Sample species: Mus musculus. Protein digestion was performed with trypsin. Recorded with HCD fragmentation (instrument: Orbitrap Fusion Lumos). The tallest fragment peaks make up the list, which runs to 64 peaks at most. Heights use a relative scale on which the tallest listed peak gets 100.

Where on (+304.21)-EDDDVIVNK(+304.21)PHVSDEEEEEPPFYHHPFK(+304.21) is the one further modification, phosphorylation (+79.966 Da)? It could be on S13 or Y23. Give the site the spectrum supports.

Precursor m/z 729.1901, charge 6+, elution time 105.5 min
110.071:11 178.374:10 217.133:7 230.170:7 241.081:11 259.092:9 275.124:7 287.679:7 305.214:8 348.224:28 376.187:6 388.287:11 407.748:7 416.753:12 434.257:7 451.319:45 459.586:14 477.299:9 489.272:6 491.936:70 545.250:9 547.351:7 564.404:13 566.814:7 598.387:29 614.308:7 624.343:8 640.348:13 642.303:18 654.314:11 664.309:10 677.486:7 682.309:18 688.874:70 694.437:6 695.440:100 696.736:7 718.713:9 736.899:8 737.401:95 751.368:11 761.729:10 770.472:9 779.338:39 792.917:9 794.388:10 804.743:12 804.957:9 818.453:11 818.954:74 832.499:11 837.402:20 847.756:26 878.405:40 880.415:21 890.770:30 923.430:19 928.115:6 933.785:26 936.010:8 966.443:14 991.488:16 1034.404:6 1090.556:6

The modification lies on S13, hence (+304.21)-EDDDVIVNK(+304.21)PHVS(+79.97)DEEEEEPPFYHHPFK(+304.21). It is S13, and not Y23, that fits y9+++ at 491.936, y8++ at 688.874 and y9++ at 737.401.

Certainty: very strong
Assignments: 110.071 is imm. H, 241.081 is internal EE-H2O, 259.092 is internal EE, 275.124 is internal HH, 305.214 is cleaved tag, 348.224 is y3++, 416.753 is y4++, 434.257 is b1+, 451.319 is y1+, 459.586 is y8+++, 491.936 is y9+++, 545.250 is internal PFYH, 547.351 is internal NK(+304.21), 566.814 is y6++, 598.387 is y2+, 624.343 is b11+++, 640.348 is y7++, 642.303 is internal PPFYH, 664.309 is b3+, 682.309 is internal PFYHH, 688.874 is y8++, 695.440 is y3+, 737.401 is y9++, 751.368 is b14+++, 779.338 is b4+, 792.917 is y10-H2O++, 794.388 is b15+++, 818.954 is b9++, 832.499 is y4+, 837.402 is b16+++, 878.405 is b5+, 880.415 is b17+++, 923.430 is b18+++, 936.010 is b11++, 966.443 is b19+++, 991.488 is b6+, 1090.556 is b7+